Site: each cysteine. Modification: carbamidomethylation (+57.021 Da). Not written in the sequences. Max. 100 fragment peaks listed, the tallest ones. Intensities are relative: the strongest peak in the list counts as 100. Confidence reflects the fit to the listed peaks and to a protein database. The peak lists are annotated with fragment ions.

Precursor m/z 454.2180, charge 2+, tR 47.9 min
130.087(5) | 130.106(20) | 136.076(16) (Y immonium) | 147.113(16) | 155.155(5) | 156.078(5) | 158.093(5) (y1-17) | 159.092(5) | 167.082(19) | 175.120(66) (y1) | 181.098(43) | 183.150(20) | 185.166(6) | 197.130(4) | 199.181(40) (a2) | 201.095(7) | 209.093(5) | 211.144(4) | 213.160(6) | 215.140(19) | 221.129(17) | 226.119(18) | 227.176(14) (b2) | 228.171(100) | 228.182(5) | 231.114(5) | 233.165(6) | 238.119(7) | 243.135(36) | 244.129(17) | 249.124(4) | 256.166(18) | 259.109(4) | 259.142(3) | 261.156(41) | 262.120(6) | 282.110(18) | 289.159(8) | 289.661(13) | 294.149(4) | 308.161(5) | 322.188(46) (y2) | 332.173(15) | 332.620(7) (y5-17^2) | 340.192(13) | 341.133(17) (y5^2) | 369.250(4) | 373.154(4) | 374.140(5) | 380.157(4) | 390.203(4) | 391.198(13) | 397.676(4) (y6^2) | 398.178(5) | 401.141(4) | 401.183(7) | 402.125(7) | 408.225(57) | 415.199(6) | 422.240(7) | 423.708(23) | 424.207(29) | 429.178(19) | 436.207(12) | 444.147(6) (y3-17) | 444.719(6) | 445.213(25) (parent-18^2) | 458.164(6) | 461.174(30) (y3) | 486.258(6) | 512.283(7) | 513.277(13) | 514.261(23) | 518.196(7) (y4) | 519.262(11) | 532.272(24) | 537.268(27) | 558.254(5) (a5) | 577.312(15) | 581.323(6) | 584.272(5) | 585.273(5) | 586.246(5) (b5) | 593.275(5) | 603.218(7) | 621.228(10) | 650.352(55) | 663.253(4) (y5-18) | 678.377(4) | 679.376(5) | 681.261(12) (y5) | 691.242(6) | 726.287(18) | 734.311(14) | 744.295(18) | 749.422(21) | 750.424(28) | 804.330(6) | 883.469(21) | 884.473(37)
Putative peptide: ILYGDFR, carrying an aluminium ion in place of three protons (+23.958 Da) at an undetermined site
Match probability: 0.90

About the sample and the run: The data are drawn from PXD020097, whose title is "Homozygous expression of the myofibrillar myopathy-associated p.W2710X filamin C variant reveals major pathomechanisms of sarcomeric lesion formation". Sample: Mus musculus. Experimental condition: material: soleus muscle fiber sarcoplasm, laser-microdissected; extract: tryptic digest. Proteolytic enzyme: trypsin. Mass spectrometer: Q Exactive.